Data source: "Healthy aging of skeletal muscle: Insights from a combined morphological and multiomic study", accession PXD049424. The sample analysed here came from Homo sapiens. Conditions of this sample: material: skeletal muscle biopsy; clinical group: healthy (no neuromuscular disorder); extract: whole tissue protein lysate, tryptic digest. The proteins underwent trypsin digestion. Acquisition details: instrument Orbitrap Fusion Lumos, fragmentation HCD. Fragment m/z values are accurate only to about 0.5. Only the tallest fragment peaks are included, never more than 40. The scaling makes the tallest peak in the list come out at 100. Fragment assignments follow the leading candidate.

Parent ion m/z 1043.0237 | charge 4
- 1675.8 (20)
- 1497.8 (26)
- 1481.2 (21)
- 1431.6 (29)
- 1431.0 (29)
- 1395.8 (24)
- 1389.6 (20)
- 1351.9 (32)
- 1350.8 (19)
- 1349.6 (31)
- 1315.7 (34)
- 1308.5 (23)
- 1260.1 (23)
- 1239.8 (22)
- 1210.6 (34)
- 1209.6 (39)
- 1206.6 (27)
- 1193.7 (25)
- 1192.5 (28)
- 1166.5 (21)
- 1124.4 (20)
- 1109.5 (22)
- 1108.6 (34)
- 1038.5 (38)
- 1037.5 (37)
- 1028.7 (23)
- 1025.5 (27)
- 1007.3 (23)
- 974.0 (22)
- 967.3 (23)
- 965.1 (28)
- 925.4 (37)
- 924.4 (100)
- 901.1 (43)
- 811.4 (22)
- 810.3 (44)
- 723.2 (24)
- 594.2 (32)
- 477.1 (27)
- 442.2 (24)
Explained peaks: 594.2 = y5 | 723.2 = y6 +E | 810.3 = y7 +S | 924.4 = y8 +N | 1037.5 = y9 +L | 1108.6 = y10 +A | 1209.6 = y11 +T | 1497.8 = b14 | 1260.1 = b23^2+ | 1395.8 = b26^2+ +LSA | 1431.0 = b27^2+ +A | 1481.2 = b28^2+ +V | 811.4 = y7 M+1 | 925.4 = y8 M+1 | 1109.5 = y10 M+1 | 1210.6 = y11 M+1
Sequence: AALPSHVVTMLDN(deam)FP(ox)TNLHPMSQLSAAVTALNSESNFAR
Probability: 0.35
Next best: AALPSHVVTMLDNFPTNLHPM(ox)SQLSAAVTALNSESNFAR via the M+1 peak, 0.20; AALPSHVVTMLDN(deam)FPTNLHPM(ox)SQLSAAVTALNSESNFAR, 0.10; AALPSHVVTMLDN(deam)FPTNLHP(ox)MSQLSAAVTALNSESNFAR, 0.05; another sequence or form, 0.30